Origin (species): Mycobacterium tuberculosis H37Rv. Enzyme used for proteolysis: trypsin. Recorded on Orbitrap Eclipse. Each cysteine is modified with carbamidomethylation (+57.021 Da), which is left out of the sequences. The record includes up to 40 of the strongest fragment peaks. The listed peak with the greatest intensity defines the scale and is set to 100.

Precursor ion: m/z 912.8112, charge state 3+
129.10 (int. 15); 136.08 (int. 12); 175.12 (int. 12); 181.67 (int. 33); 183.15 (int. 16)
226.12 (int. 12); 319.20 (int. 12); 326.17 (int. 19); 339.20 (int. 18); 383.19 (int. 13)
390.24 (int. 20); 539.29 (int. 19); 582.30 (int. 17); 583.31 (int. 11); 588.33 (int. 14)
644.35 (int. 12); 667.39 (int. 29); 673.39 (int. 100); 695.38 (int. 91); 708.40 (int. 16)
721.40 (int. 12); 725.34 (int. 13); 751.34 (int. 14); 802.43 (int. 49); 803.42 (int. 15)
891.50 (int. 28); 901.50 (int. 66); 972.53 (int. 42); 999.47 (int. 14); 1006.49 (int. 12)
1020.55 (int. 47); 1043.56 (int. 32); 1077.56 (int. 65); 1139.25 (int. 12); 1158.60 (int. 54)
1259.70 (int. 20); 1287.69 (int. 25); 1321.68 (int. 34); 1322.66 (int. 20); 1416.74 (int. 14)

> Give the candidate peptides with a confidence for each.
{"AREPQLPVEGPIQYDAAVEPSVAATK": 0.99}

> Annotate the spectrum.
  129.10 y_1-H2O
  136.08 imm. Y
  226.12 internal PQ
  319.20 y_3
  326.17 internal PVE
  339.20 internal PQL
  383.19 internal PVEG
  390.24 y_4
  539.29 b_10(2+)
  582.30 b_5
  667.39 a_6
  673.39 y_7
  695.38 b_6
  802.43 y_8
  891.50 b_8
  901.50 y_9
  972.53 y_10
  1020.55 b_9
  1077.56 b_10
  1158.60 y_12
  1259.70 a_12
  1287.69 b_12

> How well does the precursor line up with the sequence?
By calculation the m/z is 912.8116, which means an error of -0.5 ppm.

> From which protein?
Phosphate acetyltransferase (pta, P9WHP1), residues 589 to 614.

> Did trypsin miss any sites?
After R2; 1 in total.